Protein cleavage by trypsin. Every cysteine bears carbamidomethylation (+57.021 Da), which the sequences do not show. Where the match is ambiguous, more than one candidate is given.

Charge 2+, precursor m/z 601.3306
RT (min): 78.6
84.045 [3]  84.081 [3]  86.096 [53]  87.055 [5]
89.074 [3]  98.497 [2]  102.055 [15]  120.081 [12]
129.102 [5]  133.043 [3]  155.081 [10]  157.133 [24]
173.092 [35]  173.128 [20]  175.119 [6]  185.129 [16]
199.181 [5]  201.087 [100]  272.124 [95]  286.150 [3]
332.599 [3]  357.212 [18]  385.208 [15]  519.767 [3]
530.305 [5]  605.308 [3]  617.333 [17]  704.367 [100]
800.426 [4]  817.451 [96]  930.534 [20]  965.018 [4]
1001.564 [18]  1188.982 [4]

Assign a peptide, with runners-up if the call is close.
AEAIISSNIQR (almost certain)

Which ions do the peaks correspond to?
704.367: y6+, 201.087: b2+, 817.451: y7+, 272.124: b3+, 86.096: imm(L/I), 173.092: a2+, 157.133: AI-CO internal, 930.534: y8+, 357.212: a4+, 1001.564: y9+, 617.333: y5+, 185.129: AI internal, 385.208: b4+, 102.055: imm(E), 175.119: y1+, 87.055: imm(N), 530.305: y4+, 800.426: y7-NH3+, 286.150: y2-NH3+, 84.045: imm(E-H2O)

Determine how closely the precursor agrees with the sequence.
Calculation gives m/z 601.3304, hence an error of +0.3 ppm.

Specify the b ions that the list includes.
b2, b3 and b4.

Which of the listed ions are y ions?
y1, y4, y5, y6, y7, y8 and y9.